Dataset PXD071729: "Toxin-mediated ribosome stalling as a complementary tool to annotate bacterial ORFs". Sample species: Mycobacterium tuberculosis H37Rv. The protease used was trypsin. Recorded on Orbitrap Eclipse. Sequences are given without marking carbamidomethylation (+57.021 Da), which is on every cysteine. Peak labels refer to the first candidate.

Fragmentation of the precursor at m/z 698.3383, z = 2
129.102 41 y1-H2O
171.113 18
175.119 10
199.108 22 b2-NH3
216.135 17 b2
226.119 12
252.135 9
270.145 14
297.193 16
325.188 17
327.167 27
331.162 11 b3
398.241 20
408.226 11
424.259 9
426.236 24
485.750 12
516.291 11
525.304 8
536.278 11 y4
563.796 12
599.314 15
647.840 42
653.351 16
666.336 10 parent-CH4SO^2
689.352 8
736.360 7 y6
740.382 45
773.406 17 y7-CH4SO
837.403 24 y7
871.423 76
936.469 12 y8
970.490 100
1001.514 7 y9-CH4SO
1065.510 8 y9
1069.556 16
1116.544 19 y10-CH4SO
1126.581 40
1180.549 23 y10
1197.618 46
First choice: SKDEVTAELM[Oxidation]EK
Estimated confidence: 99%
Mods: oxidation on M10
Elemental formula: C57H98N14O24S
Theoretical neutral mass: 1394.6599 Da
Bond coverage: 6 of 11
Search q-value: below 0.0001
Source protein: Probable conserved ATP-binding protein ABC transporter (Rv3197, O53343)
Measured neutral mass: 1394.662 Da
Order not fixed by the main ion series: S1-K2, A7-E8, L9-K12
Probable co-eluting peptide: TPAGVVMSHQNVR [z=2] - y1 175.119, b3 270.145, b4 327.167, b5 426.236, y4 516.291, b6 525.304, y5 653.351, y6 740.382, y7 871.423, y8 970.490, y9 1069.556, y10 1126.581, y11 1197.618